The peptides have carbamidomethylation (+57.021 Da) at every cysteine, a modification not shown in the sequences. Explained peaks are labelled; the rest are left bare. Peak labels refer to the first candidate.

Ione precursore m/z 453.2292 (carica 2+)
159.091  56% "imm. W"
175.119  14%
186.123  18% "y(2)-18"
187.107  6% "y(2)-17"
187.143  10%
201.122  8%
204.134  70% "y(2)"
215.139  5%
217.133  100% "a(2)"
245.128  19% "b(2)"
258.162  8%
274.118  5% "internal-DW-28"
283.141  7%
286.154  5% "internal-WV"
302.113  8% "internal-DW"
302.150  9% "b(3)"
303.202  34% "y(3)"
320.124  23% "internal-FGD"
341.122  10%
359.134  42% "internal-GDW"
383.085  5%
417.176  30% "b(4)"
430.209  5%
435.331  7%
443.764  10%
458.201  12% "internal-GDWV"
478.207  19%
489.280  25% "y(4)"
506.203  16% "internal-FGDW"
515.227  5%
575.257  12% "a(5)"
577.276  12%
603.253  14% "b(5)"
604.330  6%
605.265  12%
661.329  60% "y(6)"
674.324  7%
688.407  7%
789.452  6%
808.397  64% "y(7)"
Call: PFGDWVGK
Conf.: very high
Theoretical neutral mass: 904.4443 Da; Precursor mass error: -0.5 ppm; Share of listed intensity explained: 79%; Bond coverage: 6 of 7; Protein: Glutamate synthase [NADPH] large chain (gltB, Q5LLZ6); Precursor neutral mass: 904.444 Da

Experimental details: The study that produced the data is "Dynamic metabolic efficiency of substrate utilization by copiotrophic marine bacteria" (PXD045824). Species listed for the study: Alteromonas macleodii and Ruegeria pomeroyi DSS-3. Sample details: strain: DSS-3; material: cells; medium: acetate. For digestion, trypsin was used. Tandem mass spectra were obtained on Orbitrap Fusion.